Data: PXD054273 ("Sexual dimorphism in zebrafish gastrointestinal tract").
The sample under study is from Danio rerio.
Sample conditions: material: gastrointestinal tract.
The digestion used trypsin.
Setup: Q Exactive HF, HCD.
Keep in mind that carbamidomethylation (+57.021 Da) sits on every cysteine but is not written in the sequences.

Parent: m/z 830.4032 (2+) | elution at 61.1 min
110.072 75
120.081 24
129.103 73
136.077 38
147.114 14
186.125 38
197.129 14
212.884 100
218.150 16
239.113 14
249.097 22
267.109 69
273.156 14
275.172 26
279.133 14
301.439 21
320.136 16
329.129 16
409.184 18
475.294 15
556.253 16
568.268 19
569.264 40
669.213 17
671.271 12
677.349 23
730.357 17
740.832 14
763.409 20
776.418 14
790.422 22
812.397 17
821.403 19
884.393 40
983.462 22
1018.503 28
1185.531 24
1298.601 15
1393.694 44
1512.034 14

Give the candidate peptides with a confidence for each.
HEAAFDNVVSDLSGKA [very high, 99%]

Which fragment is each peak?
110.072 is imm(H) | 267.109 is b2 | 1393.694 is y14 | 884.393 is b8 | 186.125 is internal GK | 275.172 is y3 | 1185.531 is b11 | 120.081 is imm(F) | 677.349 is y7 | 249.097 is b2-H2O | 983.462 is b9 | 821.403 is precursor-H2O^2+ | 409.184 is b4 | 320.136 is b3-H2O | 556.253 is b5 | 218.150 is y2 | 1298.601 is b12 | 475.294 is y5 | 776.418 is y8 | 273.156 is internal SGK | 239.113 is a2

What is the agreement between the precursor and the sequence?
Against the calculated m/z of 830.4023, the error is +1.1 ppm.

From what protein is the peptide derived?
Receptor expression-enhancing protein (zgc:101744, B0S784), residues 148 to 163.

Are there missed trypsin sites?
The enzyme failed to cut after K15, giving a count of 1.

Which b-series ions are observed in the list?
b2, b4, b5, b8, b9, b11 and b12.